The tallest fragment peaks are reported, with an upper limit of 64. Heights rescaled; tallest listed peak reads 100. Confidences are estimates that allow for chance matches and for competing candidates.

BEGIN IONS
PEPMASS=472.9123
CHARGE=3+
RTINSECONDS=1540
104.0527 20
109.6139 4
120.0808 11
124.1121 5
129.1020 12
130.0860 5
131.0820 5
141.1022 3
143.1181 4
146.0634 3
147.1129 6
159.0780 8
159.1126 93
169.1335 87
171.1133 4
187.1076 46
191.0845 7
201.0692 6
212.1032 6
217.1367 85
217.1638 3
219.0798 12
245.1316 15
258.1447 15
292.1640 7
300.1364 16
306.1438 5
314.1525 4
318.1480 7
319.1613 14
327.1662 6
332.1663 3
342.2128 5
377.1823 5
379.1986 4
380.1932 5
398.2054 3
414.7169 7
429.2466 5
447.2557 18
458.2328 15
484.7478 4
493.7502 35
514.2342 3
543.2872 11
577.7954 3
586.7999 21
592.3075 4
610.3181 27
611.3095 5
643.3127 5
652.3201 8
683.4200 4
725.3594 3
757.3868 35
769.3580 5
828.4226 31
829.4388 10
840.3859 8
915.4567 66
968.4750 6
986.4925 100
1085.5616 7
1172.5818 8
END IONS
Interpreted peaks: 104.0527 -> immonium M; 120.0808 -> immonium F; 129.1020 -> y1-H2O; 130.0860 -> y1-NH3; 131.0820 -> internal AS-CO; 143.1181 -> internal VA-CO; 147.1129 -> y1; 159.0780 -> internal AS; 159.1126 -> internal SV-CO; 171.1133 -> internal VA; 187.1076 -> internal SV; 191.0845 -> internal MS-CO; 201.0692 -> internal MS-H2O; 217.1367 -> a2; 219.0798 -> internal MS; 245.1316 -> b2; 258.1447 -> internal SVA; 292.1640 -> internal YK; 300.1364 -> internal MSV-H2O; 306.1438 -> internal SAF; 314.1525 -> b3-H2O; 318.1480 -> internal MSV; 319.1613 -> y3; 332.1663 -> b3; 377.1823 -> internal ASAF; 379.1986 -> y6++; 414.7169 -> y7++; 429.2466 -> y4-H2O; 447.2557 -> y4; 458.2328 -> y8++; 484.7478 -> y9-H2O++; 493.7502 -> y9++; 543.2872 -> y10++; 577.7954 -> y11-H2O++; 586.7999 -> y11++; 592.3075 -> y5-H2O; 610.3181 -> y5; 643.3127 -> y12-H2O++; 652.3201 -> y12++; 757.3868 -> y6; 828.4226 -> y7; 915.4567 -> y8; 968.4750 -> y9-H2O; 986.4925 -> y9; 1085.5616 -> y10
Top hit: IMSVASAFYKGDK
Conf.: 99%
Competing matches: none close
Modifications: none
Elemental formula: C64H101N15O19S
Theoretical neutral mass: 1415.7119 Da
Mass error: +2.2 ppm
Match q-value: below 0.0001
From protein: Threonine--tRNA ligase (thrS, B2UMJ4)
Protein positions: 158-170
Organism: Akkermansia muciniphila
Measured neutral mass: 1415.715 Da
Order not shown by the fragments: G11-D12

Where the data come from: Species sampled: Akkermansia muciniphila ATCC BAA-835. The digesting enzyme was trypsin. The mass spectrometer used was Orbitrap Exploris 480, with HCD as the fragmentation method.